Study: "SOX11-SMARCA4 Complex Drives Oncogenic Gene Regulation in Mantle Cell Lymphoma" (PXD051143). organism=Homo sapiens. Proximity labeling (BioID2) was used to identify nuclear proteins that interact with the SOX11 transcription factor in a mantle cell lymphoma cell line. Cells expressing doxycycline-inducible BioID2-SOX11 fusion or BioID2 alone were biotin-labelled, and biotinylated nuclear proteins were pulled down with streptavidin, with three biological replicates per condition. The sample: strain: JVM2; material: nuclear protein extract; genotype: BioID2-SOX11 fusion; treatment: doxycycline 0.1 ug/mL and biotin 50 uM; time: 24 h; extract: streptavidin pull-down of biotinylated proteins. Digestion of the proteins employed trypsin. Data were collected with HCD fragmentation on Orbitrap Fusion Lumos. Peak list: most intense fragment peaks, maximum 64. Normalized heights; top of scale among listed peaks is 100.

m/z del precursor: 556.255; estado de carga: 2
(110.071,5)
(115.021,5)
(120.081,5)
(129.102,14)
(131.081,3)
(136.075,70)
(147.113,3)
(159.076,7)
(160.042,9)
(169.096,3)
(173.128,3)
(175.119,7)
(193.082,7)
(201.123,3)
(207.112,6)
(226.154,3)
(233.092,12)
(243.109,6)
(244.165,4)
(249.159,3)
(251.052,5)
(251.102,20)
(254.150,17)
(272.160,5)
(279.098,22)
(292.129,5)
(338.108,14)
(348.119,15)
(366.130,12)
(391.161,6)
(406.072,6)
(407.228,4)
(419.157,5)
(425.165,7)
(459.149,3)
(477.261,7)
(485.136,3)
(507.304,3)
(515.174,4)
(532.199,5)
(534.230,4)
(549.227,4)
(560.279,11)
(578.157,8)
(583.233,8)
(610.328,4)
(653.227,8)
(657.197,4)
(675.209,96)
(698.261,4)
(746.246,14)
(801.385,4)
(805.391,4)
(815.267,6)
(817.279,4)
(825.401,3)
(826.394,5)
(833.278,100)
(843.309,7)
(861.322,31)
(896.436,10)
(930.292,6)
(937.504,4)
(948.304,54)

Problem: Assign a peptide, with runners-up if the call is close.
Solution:
#1 ASIYQNQNSS	firm, 99%

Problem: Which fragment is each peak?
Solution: 193.08 y2+; 549.23 y5+; 159.08 b2+; 272.16 b3+; 805.39 b7+; 532.20 y5-NH3+; 254.15 b3-H2O+; 131.08 a2+; 244.17 a3+; 136.08 imm. Y

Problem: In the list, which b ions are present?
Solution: b2, b3 and b7.

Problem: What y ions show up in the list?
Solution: y2 and y5.

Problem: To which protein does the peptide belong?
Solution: Zinc finger protein ubi-d4 (DPF2, Q92785), residues 382 to 391.

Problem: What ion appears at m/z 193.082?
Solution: m/z: 193.082 | Ion: y2+ | Description: the last 2 residues (SS), charge 1+